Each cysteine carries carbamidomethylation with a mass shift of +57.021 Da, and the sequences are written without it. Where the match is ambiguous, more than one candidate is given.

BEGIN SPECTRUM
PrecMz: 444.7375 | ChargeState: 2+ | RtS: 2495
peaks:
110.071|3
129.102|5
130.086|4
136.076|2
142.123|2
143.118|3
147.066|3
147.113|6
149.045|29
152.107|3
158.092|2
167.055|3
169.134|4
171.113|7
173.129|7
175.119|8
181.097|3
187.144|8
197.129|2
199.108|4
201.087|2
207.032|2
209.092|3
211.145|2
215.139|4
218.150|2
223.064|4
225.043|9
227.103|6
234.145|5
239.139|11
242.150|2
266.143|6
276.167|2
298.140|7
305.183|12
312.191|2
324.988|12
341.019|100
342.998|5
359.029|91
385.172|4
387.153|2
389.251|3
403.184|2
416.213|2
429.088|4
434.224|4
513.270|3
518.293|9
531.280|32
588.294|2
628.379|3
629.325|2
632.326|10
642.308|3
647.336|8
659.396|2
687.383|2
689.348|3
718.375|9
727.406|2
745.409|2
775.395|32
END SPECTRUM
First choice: [Acetyl]-TLTPEASK [0.99]
Formula: C38H65N9O15; Matched intensity: 19%; Bond coverage: 7 of 7; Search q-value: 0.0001; Protein: Iron-sulfur cluster assembly SufBD family protein Rv1461 (Rv1461, P9WFP7); Protein's organism: Mycobacterium tuberculosis; Neutral mass: 887.460 Da
Peak annotations: 129.102 [y1-H2O], 130.086 [y1-NH3], 147.113 [y1], 234.145 [y2], 239.139 [b2-H2O], 266.143 [y5++], 305.183 [y3], 416.213 [y4-H2O], 434.224 [y4], 513.270 [y5-H2O], 531.280 [y5], 632.326 [y6], 727.406 [y7-H2O], 745.409 [y7]
Probably co-isolated: LGAEEITR/2 at m/z 444.74, with 171.113 [b2], 175.119 [y1], 242.150 [b3], 276.167 [y2], 389.251 [y3], 518.293 [y4], 647.336 [y5], 718.375 [y6], 775.395 [y7]

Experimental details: The analysed material came from Mycobacterium tuberculosis H37Rv. The digestion used trypsin. MS/MS acquired on Orbitrap Eclipse.